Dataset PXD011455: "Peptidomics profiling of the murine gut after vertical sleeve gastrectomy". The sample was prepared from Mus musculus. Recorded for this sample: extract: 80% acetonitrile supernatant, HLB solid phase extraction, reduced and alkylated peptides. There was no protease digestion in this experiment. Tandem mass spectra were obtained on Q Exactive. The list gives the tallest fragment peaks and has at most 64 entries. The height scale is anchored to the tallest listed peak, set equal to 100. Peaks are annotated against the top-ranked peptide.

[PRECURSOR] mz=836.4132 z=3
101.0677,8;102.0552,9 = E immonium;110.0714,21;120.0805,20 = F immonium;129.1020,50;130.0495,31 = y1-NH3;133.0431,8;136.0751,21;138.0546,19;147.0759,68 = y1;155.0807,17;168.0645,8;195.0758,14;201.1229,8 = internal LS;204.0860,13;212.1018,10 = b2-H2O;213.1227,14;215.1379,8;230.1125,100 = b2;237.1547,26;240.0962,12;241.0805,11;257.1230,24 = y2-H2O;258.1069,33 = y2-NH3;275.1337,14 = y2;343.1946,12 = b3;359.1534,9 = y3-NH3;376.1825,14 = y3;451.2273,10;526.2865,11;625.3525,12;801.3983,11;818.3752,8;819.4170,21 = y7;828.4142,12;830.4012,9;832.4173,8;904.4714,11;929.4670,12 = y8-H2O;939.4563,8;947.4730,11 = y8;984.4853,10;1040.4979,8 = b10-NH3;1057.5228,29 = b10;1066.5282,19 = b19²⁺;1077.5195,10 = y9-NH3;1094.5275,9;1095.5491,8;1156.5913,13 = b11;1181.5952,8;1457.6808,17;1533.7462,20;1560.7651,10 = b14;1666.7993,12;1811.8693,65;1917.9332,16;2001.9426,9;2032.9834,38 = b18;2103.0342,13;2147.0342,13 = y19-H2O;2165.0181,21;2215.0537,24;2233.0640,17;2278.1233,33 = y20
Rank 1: TQLSNNAKEAVEQFQKTDVTQQ, probability 90%
PTMs: none | Monoisotopic mass: 2506.2300 Da | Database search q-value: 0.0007 | Protein match: Apolipoprotein A-IV (Apoa4, P06728) | Residues: 36-57 | Measured neutral mass: 2506.218 Da | Stretches of unproven order: T1-Q2, S4-A10, E12-F14, K16-D18